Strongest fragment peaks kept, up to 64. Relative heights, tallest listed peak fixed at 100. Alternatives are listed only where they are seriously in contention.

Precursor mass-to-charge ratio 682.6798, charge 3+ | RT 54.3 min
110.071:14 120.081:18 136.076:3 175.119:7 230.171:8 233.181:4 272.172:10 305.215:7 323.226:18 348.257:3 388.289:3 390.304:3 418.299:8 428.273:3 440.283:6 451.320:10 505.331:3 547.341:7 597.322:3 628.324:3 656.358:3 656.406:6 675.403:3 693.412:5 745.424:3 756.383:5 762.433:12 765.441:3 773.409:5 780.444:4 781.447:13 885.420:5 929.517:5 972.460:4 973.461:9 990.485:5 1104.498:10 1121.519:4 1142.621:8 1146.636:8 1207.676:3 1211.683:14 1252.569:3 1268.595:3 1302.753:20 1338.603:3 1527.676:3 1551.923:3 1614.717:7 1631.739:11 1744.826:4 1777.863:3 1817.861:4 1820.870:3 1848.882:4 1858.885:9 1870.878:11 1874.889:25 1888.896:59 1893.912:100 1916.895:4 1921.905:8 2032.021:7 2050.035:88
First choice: (tmtpro)-LSSTSFMSEQSERPR
Est. probability: 0.90
Alternatives: none close
Elemental formula: C79[13C]7H141N23[15N]2O30S; Calculated mass: 2045.0172 Da; Precursor error: +0.2 ppm; Matched intensity: 13%; Protein match: Regulating synaptic membrane exocytosis protein 1 (Rims1, Q9JIR4); Taxon: Rattus norvegicus; Residues the ladder does not order: S3-T4, F6-E12
Fragment annotation: Imm-F (120.081) | y1 (175.119) | y2 (272.172) | tag ion (305.215) | a1 (390.304) | b1 (418.299) | y3 (428.273) | b2 (505.331) | b4-H2O (675.403) | b4 (693.412) | b5-H2O (762.433) | b5 (780.444)

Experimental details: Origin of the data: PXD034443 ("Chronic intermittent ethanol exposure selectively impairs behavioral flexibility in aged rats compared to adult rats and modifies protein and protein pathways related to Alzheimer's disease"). Taxonomy: Rattus norvegicus. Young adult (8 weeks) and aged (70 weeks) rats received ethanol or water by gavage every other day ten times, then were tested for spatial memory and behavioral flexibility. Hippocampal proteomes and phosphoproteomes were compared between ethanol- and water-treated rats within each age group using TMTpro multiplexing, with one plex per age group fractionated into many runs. Sample conditions: material: hippocampus; time: young adult (8 weeks old at start); tmt mix: ethanol gavage and water gavage rats; fraction: 3. The protein sample was treated with trypsin for digestion. Note that the instrument was Q Exactive HF.